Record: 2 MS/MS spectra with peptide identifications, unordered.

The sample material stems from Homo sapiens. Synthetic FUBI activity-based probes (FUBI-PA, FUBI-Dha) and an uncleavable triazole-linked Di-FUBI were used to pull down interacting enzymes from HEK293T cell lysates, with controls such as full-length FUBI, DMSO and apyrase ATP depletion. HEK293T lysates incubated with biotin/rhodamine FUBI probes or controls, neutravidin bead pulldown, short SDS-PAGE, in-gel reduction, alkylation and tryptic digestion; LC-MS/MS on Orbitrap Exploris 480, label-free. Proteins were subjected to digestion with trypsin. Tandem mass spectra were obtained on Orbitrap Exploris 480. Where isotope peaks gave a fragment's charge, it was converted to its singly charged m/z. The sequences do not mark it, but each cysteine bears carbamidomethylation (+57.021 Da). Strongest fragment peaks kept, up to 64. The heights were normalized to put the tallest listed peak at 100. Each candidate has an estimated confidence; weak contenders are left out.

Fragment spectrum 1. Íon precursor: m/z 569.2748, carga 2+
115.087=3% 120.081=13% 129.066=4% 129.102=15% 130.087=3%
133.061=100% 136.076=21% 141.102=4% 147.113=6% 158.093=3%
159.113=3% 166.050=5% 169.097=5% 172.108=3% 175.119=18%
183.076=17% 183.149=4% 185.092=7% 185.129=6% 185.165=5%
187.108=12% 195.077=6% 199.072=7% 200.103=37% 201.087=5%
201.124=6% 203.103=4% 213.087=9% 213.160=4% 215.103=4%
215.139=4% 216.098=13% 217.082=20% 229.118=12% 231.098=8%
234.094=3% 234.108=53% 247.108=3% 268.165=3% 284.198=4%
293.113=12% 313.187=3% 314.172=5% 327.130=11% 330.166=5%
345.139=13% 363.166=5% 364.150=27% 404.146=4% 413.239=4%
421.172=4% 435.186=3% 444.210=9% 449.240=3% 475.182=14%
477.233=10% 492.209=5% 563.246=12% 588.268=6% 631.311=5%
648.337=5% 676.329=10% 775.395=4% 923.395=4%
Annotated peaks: 133.06 y1 | 136.08 Imm-Y | 172.11 a2 | 183.08 b2-NH3 | 185.13 AL internal | 185.17 LV-CO internal | 200.10 b2 | 201.09 EA internal | 201.12 VE-CO internal | 203.10 ET-CO internal | 213.09 ET-H2O internal | 213.16 LV internal | 216.10 y2-H2O | 217.08 y2-NH3 | 229.12 VE internal | 231.10 ET internal | 234.11 y2 | 284.20 ALV internal | 293.11 YE internal | 314.17 EAL internal | 330.17 VET internal | 345.14 y3-H2O | 363.17 b3 | 364.15 YEA internal | 413.24 EALV internal | 421.17 QYE internal | 444.21 y4-H2O | 475.18 b4-NH3 | 477.23 YEAL internal | 492.21 b4 | 563.25 b5 | 648.34 a6 | 676.33 b6 | 775.40 b7
Best match: AQYEALVETN
Conf.: 99%
Calculated mass: 1136.5350 Da
Error: +0.1 ppm

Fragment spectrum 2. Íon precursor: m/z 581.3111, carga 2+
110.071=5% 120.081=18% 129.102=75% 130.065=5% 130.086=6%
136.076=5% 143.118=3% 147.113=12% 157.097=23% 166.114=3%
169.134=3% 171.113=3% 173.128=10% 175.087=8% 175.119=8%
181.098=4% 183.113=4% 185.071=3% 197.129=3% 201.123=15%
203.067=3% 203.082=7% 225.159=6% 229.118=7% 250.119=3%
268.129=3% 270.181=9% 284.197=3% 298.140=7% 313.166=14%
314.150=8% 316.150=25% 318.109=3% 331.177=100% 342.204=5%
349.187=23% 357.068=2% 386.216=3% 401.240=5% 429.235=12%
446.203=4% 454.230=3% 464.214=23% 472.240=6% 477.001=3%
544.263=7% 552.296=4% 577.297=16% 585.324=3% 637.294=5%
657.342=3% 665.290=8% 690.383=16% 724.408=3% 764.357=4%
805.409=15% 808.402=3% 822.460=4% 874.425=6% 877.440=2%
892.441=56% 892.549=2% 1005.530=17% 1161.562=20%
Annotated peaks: 129.10 a2 | 130.09 y1-NH3 | 147.11 y1 | 157.10 b2 | 173.13 IS-CO internal | 183.11 IS-H2O internal | 201.12 IS internal | 203.07 SD internal | 229.12 DI internal | 270.18 b3 | 298.14 ISD-H2O internal | 316.15 ISD internal | 318.11 DW[Oxidation] internal | 331.18 y2-H2O | 342.20 DIL internal | 349.19 y2 | 429.24 ISDI internal | 446.20 y3-H2O | 454.23 b5-H2O | 464.21 y3 | 472.24 b5 | 577.30 y4 | 585.32 b6 | 690.38 y5 | 805.41 y6 | 874.43 y7-H2O | 892.44 y7 | 1005.53 y8
Best match: GVISDILDW[Oxidation]K
Conf.: 90%
Calculated mass: 1160.6077 Da
Error: -0.1 ppm